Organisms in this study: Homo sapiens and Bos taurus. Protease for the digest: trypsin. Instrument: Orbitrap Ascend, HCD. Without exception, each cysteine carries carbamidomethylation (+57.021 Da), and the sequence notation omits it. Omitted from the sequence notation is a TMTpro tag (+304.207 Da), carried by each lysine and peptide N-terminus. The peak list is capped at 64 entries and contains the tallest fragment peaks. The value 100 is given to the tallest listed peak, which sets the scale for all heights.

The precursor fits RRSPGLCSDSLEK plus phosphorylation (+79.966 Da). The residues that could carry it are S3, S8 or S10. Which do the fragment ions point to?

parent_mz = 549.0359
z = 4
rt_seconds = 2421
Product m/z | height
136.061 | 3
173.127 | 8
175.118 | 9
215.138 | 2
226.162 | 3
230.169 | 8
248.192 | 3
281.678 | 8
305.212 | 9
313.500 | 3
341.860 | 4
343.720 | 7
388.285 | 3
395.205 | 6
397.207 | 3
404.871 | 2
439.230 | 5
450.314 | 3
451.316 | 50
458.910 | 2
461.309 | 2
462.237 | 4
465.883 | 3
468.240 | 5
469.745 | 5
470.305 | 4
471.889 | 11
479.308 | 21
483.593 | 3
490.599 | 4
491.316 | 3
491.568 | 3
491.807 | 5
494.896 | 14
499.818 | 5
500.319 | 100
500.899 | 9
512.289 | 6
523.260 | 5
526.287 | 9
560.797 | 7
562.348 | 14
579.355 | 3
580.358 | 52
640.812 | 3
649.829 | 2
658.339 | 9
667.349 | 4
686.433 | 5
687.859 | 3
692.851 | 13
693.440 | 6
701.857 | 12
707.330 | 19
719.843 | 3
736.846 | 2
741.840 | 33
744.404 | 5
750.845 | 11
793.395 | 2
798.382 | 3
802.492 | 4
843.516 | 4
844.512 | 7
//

The assignment to S3 agrees with b5 3+ at 313.500, b5 2+ at 469.745 and b6 2+ at 526.287, while the assignment to S8 does not. Supporting ion data: b9 3+ at 471.889, b6 2+ at 526.287 and b9 2+ at 707.330. Fit: S3, not S10. The modification is placed on S3, which gives RRS[Phospho]PGLCSDSLEK.

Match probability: 99%
Fragment annotation: 451.316 y1 +K, 226.162 y1 2+, 580.358 y2 +E, 693.440 y3 +L, 461.309 b1 +R, 469.745 b5 2+, 313.500 b5 3+, 526.287 b6 2+ +L, 707.330 b9 2+ +CSD, 471.889 b9 3+, 750.845 b10 2+ +S, 500.899 b10 3+, 562.348 y2-H2O, 281.678 y2-H2O 2+, 686.433 b3-H3PO4, 343.720 b3-H3PO4 2+, 640.812 b8-H2O 2+, 658.339 b9-H3PO4 2+, 701.857 b10-H3PO4 2+, 741.840 b10-H2O 2+, 798.382 b11-H2O 2+, 305.212 cleaved tag